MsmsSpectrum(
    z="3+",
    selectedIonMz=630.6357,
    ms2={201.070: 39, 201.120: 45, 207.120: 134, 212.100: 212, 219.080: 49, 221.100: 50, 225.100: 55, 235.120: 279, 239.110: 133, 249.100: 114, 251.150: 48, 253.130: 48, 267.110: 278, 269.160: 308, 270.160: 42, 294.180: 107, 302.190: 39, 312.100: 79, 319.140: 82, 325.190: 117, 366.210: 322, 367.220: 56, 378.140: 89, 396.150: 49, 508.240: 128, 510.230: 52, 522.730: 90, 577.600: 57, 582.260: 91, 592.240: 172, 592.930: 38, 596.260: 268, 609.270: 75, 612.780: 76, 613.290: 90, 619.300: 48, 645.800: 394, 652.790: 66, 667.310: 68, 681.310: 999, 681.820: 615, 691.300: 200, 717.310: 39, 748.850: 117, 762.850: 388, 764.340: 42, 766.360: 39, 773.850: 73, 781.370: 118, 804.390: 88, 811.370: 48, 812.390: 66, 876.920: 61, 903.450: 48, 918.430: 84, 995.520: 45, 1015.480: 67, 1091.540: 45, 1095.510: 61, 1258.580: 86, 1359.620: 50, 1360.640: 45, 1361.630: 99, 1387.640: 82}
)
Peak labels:
269.160	y2
366.210	y3
812.390	y13^2
876.920	y14^2
267.110	b2
396.150	b3
522.730	b8^2
596.260	b9^2
645.800	b10^2
1361.630	b11
681.310	b11^2
762.850	b12^2
811.370	b13^2
251.150	y2-18
249.100	b2-18
378.140	b3-18
239.110	a2
235.120	internal PH
Proposed peptide: HEEHERPEFVAYPHL
Confidence: near certain, 99%
Other candidates: none close
PTMs: none | Monoisotopic mass: 1888.8856 Da | Error: -0.2 ppm | Matched intensity: 50% | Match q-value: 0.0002 | Precursor neutral mass: 1888.885 Da | Termini: one end was not made by the enzyme

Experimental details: Sample: Rattus norvegicus. Proteolytic enzyme: trypsin. Data acquired on Q Exactive HF-X.